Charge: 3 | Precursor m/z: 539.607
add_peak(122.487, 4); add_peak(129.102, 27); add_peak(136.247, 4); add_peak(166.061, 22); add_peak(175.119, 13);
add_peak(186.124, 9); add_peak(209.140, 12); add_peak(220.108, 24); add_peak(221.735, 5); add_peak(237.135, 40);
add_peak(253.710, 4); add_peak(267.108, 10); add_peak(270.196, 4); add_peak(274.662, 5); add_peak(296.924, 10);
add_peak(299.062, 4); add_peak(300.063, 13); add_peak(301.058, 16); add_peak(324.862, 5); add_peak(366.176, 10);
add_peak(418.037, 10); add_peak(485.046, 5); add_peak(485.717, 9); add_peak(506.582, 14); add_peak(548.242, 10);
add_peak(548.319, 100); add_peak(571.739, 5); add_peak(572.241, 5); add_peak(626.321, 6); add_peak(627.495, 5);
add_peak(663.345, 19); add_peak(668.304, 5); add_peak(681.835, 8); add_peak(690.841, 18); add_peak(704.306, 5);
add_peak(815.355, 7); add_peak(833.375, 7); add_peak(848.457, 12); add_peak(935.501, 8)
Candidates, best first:
  VHEGTGTSGKDPYLR (confidence 0.99)
Explained intensity: 57%; Bonds covered: 8 of 14; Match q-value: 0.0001; Measured neutral mass: 1615.799 Da; Order not shown by the fragments: G4-T7, G9-K10, P12-L14
Peak identities:
175.12  y1
186.12  internal GK
209.14  a2
237.14  b2
267.11  internal HE
274.66  y4++
366.18  b3
506.58  y14+++
548.32  y4
626.32  y12++
663.35  y5
681.84  y13-H2O++
690.84  y13++
848.46  y7
935.50  y8

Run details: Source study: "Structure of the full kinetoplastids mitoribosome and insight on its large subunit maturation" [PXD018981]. The study covers Leishmania tarentolae and Trypanosoma cruzi cruzi. The enzyme used for digestion was trypsin. Measurements were performed with Q Exactive as the instrument.